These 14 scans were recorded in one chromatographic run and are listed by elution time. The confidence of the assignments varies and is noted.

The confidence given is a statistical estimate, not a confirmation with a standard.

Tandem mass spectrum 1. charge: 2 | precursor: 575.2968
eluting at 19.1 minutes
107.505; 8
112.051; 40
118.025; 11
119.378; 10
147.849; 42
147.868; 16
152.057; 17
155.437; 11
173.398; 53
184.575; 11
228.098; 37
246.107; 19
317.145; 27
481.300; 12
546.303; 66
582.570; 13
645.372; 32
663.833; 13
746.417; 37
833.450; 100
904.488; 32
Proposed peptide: SSAASTVGQVSR (confidence 0.90)
Theoretical neutral mass: 1148.5786 Da
Precursor error: +0.4 ppm
Peaks accounted for: 546.303 [y5]; 645.372 [y6]; 746.417 [y7]; 833.450 [y8]; 904.488 [y9]; 246.107 [b3]; 317.145 [b4]; 228.098 [b3-18]

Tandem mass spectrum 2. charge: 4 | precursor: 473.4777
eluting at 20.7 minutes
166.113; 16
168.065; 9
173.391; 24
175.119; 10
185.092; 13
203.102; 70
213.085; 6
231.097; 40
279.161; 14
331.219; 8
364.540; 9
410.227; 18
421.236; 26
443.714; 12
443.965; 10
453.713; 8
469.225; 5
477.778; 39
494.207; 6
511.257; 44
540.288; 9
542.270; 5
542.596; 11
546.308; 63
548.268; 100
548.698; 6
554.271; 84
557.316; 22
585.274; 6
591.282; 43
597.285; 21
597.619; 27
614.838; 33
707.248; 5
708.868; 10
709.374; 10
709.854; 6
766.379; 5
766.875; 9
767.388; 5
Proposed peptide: TEEDGMHHLGGAVPERR (confidence 0.99)
Theoretical neutral mass: 1889.8802 Da
Precursor error: +0.8 ppm
Peaks accounted for: 175.119 [y1]; 331.219 [y2]; 166.113 [y2^2]; 557.316 [y4]; 279.161 [y4^2]; 421.236 [y8^2]; 477.778 [y9^2]; 546.308 [y10^2]; 364.540 [y10^3]; 614.838 [y11^2]; 410.227 [y11^3]; 708.868 [y13^2]; 766.379 [y14^2]; 511.257 [y14^3]; 554.271 [y15^3]; 597.285 [y16^3]; 231.097 [b2]; 540.288 [y4-17]; 213.085 [b2-18]; 203.102 [a2]; 469.225 [prec-17^4]; 597.619 [y16^3 iso1]; 709.374 [y13^2 iso1]; 766.875 [y14^2 iso1]

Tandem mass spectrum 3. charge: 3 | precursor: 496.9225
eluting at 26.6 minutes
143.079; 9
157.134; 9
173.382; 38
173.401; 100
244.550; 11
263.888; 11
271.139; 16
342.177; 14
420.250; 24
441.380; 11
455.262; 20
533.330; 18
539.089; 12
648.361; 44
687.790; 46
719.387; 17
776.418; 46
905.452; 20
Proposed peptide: IAGAAAEEGADLSSVK (confidence 0.90)
Theoretical neutral mass: 1487.7468 Da
Precursor error: -0.7 ppm
Peaks accounted for: 420.250 [y4]; 533.330 [y5]; 648.361 [y6]; 719.387 [y7]; 776.418 [y8]; 905.452 [y9]; 455.262 [b6]; 157.134 [a2]; 271.139 [internal-AGAA]

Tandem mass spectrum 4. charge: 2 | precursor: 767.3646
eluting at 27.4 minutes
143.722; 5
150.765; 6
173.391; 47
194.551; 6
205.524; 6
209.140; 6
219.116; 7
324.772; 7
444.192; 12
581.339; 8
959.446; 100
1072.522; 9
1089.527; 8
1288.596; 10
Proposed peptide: M(ox)VNTIPIGETDDGR (confidence 0.60)
Peaks accounted for: 959.446 [y9]; 1072.522 [b10]; 444.192 [b4-18]; 219.116 [a2]

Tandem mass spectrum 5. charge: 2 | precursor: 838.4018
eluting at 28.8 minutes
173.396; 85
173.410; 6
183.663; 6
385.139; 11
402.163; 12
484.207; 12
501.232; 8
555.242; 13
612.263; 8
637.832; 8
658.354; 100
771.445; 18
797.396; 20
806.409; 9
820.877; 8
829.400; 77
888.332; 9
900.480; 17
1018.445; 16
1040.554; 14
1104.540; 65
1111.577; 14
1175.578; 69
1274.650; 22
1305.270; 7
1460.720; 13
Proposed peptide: QSGEVAGM(ox)ELPSGLER (confidence 0.90)
Theoretical neutral mass: 1674.7883 Da
Precursor error: +0.4 ppm
Peaks accounted for: 658.354 [y6]; 771.445 [y7]; 900.480 [y8]; 1104.540 [y10]; 1175.578 [y11]; 1274.650 [y12]; 637.832 [y12^2]; 1460.720 [y14]; 402.163 [b4]; 501.232 [b5]; 1018.445 [b10]; 1111.577 [y11-64]; 385.139 [b4-17]; 484.207 [b5-17]; 555.242 [b6-17]; 612.263 [b7-17]; 888.332 [b9-17]; 806.409 [prec-64^2]; 829.400 [prec-18^2]

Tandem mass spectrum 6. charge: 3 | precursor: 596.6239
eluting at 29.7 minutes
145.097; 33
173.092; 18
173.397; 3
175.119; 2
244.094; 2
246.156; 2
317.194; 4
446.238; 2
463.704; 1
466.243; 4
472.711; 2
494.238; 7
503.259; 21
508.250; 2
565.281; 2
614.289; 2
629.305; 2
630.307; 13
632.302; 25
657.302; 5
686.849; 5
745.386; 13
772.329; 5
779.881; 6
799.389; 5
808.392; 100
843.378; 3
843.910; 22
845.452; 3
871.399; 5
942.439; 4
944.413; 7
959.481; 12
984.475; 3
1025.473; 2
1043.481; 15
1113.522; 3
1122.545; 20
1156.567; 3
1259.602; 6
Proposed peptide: TAGGELHYDVLEGEAAR (confidence 0.99)
Theoretical neutral mass: 1786.8486 Da
Precursor error: +0.7 ppm
Peaks accounted for: 175.119 [y1]; 246.156 [y2]; 317.194 [y3]; 446.238 [y4]; 503.259 [y5]; 632.302 [y6]; 745.386 [y7]; 959.481 [y9]; 1122.545 [y10]; 1259.602 [y11]; 630.307 [y11^2]; 686.849 [y12^2]; 779.881 [y14^2]; 808.392 [y15^2]; 843.910 [y16^2]; 173.092 [b2]; 944.413 [b9]; 472.711 [b9^2]; 1043.481 [b10]; 1156.567 [b11]; 614.289 [y6-18]; 799.389 [y15-18^2]; 463.704 [b9-18^2]; 1025.473 [b10-18]; 145.097 [a2]; 244.094 [internal-GGE]

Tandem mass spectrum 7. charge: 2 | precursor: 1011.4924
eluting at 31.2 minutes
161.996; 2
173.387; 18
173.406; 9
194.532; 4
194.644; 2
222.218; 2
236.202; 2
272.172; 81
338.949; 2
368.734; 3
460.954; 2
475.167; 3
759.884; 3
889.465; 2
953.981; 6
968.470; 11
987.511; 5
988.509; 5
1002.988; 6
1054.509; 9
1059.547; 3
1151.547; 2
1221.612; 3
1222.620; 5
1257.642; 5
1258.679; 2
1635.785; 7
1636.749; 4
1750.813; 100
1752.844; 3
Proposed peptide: DELEPLRDPTISGPDDPR (confidence 0.90)
Theoretical neutral mass: 2020.9702 Da
Precursor error: +0.0 ppm
Peaks accounted for: 272.172 [y2]; 1054.509 [y10]; 889.465 [y16^2]; 953.981 [y17^2]; 968.470 [b8]; 1635.785 [b15]; 1750.813 [b16]; 759.884 [y14-17^2]; 1002.988 [prec-17^2]

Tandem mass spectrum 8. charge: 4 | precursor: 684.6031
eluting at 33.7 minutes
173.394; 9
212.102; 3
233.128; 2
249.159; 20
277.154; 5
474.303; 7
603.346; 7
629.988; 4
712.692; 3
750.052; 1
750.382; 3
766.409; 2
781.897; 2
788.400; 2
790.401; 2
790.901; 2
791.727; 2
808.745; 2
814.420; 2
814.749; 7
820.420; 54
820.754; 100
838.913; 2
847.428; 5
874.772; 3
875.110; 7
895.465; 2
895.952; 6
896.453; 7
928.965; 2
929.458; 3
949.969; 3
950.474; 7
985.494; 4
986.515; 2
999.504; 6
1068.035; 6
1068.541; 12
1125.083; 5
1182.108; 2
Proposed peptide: LYPNIHVNYRPISGSGSNYESVLR (confidence 0.90)
Theoretical neutral mass: 2734.3827 Da
Precursor error: +0.2 ppm
Peaks accounted for: 474.303 [y4]; 603.346 [y5]; 766.409 [y6]; 949.969 [y17^2]; 999.504 [y18^2]; 1068.035 [y19^2]; 750.052 [y20^3]; 820.420 [y22^3]; 874.772 [y23^3]; 277.154 [b2]; 985.494 [b18^2]; 249.159 [a2]; 212.102 [internal-PN]; 750.382 [y20^3 iso1]; 820.754 [y22^3 iso1]; 875.110 [y23^3 iso1]; 950.474 [y17^2 iso1]; 1068.541 [y19^2 iso1]

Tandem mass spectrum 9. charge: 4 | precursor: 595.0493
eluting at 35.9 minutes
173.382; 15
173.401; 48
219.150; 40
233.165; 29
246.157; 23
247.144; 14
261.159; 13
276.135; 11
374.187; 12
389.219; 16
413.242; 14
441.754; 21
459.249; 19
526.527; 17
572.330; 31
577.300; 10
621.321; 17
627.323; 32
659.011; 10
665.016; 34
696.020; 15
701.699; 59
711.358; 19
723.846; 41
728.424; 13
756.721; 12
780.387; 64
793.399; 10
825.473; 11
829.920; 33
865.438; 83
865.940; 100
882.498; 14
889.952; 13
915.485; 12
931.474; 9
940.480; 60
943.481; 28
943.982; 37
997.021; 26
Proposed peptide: VFGGMGVAVLSTSHGLMTDRDAR (confidence 0.90)
Theoretical neutral mass: 2376.1678 Da
Precursor error: +0.1 ppm
Peaks accounted for: 246.157 [y2]; 723.846 [y13^2]; 780.387 [y14^2]; 829.920 [y15^2]; 865.438 [y16^2]; 577.300 [y16^3]; 943.481 [y18^2]; 247.144 [b2]; 711.358 [b21^3]; 219.150 [a2]; 865.940 [y16^2 iso1]; 943.982 [y18^2 iso1]

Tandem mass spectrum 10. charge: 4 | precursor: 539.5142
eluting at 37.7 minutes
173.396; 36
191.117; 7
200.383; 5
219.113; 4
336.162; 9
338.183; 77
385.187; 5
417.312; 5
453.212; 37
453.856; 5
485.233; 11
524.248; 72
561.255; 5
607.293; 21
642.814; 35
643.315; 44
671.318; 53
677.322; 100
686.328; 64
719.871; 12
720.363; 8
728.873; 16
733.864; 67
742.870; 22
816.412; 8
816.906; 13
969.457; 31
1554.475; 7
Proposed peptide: NRPETFSHPFASLFADYR (confidence 0.90)
Theoretical neutral mass: 2154.0283 Da
Precursor error: -0.3 ppm
Peaks accounted for: 338.183 [y2]; 453.212 [y3]; 524.248 [y4]; 671.318 [y5]; 336.162 [y5^2]; 969.457 [b8]; 485.233 [b8^2]; 607.293 [b10^2]; 642.814 [b11^2]; 686.328 [b12^2]; 742.870 [b13^2]; 816.412 [b14^2]; 677.322 [b12-18^2]; 733.864 [b13-18^2]; 191.117 [internal-FA-28]; 219.113 [internal-FA]; 643.315 [b11^2 iso1]

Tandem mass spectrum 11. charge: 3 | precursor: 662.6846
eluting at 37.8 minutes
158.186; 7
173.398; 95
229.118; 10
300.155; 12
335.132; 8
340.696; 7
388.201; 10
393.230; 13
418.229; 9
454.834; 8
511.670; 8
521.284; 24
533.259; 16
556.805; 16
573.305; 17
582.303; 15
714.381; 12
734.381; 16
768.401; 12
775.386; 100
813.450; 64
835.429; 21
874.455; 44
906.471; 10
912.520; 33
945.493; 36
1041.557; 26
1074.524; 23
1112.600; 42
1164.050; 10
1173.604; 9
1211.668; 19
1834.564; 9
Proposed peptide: LSDRELVVEAVIEDEAAK (confidence 0.90)
Theoretical neutral mass: 1985.0317 Da
Precursor error: +0.1 ppm
Peaks accounted for: 418.229 [y4]; 533.259 [y5]; 775.386 [y7]; 388.201 [y7^2]; 874.455 [y8]; 945.493 [y9]; 1173.604 [y11]; 714.381 [b6]; 813.450 [b7]; 912.520 [b8]; 1041.557 [b9]; 521.284 [b9^2]; 1112.600 [b10]; 556.805 [b10^2]; 1211.668 [b11]; 229.118 [internal-VE]; 300.155 [internal-VEA]

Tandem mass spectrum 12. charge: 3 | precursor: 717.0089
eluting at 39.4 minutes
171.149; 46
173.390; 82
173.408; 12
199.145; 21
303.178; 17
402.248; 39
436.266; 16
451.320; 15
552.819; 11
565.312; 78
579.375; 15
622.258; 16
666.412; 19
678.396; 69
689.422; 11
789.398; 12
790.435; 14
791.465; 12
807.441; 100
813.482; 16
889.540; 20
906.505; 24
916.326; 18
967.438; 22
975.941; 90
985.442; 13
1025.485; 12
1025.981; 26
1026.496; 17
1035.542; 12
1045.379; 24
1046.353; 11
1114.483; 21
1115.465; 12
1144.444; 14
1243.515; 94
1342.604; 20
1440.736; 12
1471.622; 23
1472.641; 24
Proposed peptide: VVDEEHFEEEVELYVQR (confidence 0.99)
Theoretical neutral mass: 2148.0011 Da
Precursor error: +1.7 ppm
Peaks accounted for: 303.178 [y2]; 402.248 [y3]; 565.312 [y4]; 678.396 [y5]; 807.441 [y6]; 906.505 [y7]; 1035.542 [y8]; 789.398 [y12^2]; 975.941 [y15^2]; 1025.485 [y16^2]; 199.145 [b2]; 985.442 [b8]; 1114.483 [b9]; 1243.515 [b10]; 622.258 [b10^2]; 1342.604 [b11]; 1471.622 [b12]; 967.438 [y15-17^2]; 171.149 [a2]; 1025.981 [y16^2 iso1]

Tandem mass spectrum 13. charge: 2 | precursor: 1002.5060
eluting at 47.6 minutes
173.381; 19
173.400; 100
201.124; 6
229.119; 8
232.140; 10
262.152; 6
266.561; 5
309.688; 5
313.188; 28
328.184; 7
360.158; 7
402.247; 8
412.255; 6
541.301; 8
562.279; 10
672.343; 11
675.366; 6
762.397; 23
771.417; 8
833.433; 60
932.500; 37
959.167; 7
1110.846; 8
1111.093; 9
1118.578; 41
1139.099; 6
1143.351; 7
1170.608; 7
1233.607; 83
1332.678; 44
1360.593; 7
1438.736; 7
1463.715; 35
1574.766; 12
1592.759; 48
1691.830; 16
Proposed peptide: IAQVEMVDWVASLC(cam)GIGR (confidence 0.99)
Theoretical neutral mass: 2002.9969 Da
Precursor error: +0.3 ppm
Peaks accounted for: 232.140 [y2]; 402.247 [y4]; 562.279 [y5]; 675.366 [y6]; 762.397 [y7]; 833.433 [y8]; 932.500 [y9]; 1118.578 [y10]; 1233.607 [y11]; 1332.678 [y12]; 1463.715 [y13]; 1592.759 [y14]; 1691.830 [y15]; 313.188 [b3]; 412.255 [b4]; 541.301 [b5]; 672.343 [b6]; 771.417 [b7]; 1574.766 [y14-18]; 201.124 [internal-SL]; 229.119 [internal-VE]; 360.158 [internal-VEM]

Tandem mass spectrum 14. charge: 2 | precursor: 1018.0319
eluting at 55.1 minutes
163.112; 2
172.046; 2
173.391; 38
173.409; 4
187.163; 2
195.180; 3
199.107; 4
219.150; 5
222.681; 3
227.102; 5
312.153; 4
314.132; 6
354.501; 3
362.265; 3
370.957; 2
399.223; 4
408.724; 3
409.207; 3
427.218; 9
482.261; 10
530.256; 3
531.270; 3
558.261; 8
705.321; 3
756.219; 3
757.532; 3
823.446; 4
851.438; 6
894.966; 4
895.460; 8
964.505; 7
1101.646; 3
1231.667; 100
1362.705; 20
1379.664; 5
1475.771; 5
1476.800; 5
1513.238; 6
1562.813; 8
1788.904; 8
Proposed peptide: FVPESLMPAVLELESAFR (confidence 0.90)
Theoretical neutral mass: 2034.0496 Da
Precursor error: -0.2 ppm
Peaks accounted for: 851.438 [y7]; 964.505 [y8]; 1231.667 [y11]; 1362.705 [y12]; 1475.771 [y13]; 1562.813 [y14]; 1788.904 [y16]; 894.966 [y16^2]; 219.150 [a2]; 199.107 [internal-PE-28]; 227.102 [internal-PE]; 314.132 [internal-PES]; 427.218 [internal-PESL]; 558.261 [internal-PESLM]; 895.460 [y16^2 iso1]

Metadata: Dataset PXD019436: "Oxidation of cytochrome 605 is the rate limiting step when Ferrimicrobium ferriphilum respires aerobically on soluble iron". Organism(s): Ferrimicrobium acidiphilum DSM 19497. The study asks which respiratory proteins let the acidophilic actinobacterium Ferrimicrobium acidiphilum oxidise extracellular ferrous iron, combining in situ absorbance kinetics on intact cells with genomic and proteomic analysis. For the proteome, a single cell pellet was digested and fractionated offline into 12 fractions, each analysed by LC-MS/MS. Experimental condition: run type: fraction series; strain: DSM 19497; material: cells; fraction: basic reverse phase fraction 04. The protease here was trypsin. Spectra were recorded on Orbitrap Fusion using HCD fragmentation.